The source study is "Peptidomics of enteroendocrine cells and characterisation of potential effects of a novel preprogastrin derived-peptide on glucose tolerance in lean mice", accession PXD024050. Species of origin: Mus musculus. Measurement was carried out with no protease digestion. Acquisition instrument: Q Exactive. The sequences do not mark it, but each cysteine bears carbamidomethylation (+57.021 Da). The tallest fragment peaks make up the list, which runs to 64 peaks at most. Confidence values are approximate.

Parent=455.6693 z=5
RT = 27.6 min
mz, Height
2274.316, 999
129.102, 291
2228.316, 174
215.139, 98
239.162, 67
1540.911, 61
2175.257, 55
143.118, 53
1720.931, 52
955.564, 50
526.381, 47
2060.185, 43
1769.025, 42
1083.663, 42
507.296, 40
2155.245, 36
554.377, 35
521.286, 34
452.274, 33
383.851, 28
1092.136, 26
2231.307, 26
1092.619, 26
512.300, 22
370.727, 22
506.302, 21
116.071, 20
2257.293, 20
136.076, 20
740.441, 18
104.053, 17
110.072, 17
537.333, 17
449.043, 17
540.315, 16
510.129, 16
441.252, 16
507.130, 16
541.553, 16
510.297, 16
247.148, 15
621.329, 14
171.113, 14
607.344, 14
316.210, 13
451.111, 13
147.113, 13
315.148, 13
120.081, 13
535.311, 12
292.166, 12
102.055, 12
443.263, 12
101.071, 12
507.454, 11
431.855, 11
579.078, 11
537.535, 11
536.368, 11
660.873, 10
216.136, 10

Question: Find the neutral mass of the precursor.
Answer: Applying (m/z − 1.00728) × 5 yields 2273.310 Da.

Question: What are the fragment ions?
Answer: 215.14 y2 +PV; 506.30 y4 +YK; 621.33 y5 +D; 512.30 y13+++; 1720.93 y15 +AD; 607.34 y16+++ +V; 171.11 b2 +AV; 554.38 b5 +RKV; 740.44 b7 +AD; 370.73 b7++; 955.56 b9 +SK; 1083.66 b10 +K; 1540.91 b14; 1769.03 b16 +LD; 2060.19 b18 +YK; 536.37 b5-H2O; 143.12 a2; 526.38 a5; 2274.32 p; 102.06 immonium E; 136.08 immonium Y

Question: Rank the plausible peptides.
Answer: AVRKVADSKKLESKLDYKPV
Probability: 0.99

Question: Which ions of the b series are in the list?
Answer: b2, b5, b7, b9, b10, b14, b16 and b18.

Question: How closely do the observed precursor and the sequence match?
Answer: We calculate m/z 455.6694, so the error is -0.3 ppm.

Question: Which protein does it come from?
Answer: 26S proteasome regulatory subunit 10B (Psmc6, P62334), residues 370 to 389.